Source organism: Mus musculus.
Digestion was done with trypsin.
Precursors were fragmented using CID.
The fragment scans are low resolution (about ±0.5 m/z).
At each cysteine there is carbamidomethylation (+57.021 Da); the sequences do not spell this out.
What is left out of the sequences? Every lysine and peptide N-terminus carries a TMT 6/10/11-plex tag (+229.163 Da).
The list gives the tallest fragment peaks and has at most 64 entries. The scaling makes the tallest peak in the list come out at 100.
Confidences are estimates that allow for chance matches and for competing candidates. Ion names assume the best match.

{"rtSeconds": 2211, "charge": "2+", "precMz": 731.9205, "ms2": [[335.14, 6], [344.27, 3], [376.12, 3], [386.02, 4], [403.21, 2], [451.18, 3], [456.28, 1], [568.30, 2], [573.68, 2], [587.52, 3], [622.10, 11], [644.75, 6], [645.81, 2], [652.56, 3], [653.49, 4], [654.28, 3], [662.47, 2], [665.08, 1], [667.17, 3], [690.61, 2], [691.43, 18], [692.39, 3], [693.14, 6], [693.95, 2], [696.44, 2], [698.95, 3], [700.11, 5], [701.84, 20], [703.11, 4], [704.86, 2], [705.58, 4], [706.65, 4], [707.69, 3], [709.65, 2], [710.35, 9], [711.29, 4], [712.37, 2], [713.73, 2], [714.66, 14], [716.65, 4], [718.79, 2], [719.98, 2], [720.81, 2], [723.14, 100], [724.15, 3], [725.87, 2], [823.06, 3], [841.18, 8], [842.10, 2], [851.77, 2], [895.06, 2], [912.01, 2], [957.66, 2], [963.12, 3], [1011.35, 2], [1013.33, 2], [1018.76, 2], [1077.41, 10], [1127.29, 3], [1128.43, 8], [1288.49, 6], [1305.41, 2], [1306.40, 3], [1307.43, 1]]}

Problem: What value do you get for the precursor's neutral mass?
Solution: 1461.826 Da, found by subtracting 1.00728 from the m/z and multiplying the difference by 2.

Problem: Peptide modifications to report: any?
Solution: Nope.

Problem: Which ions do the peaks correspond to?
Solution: 622.10: y5, 376.12: y6++ +E, 1077.41: y9 +NVI, 386.02: b1 +R, 841.18: b5, 1288.49: b9, 723.14: p-H2O++, 842.10: b5 isotope

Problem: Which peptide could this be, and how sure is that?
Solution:
* RNVIEAVYNR 95%

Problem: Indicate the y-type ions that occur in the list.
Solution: y5, y6 and y9.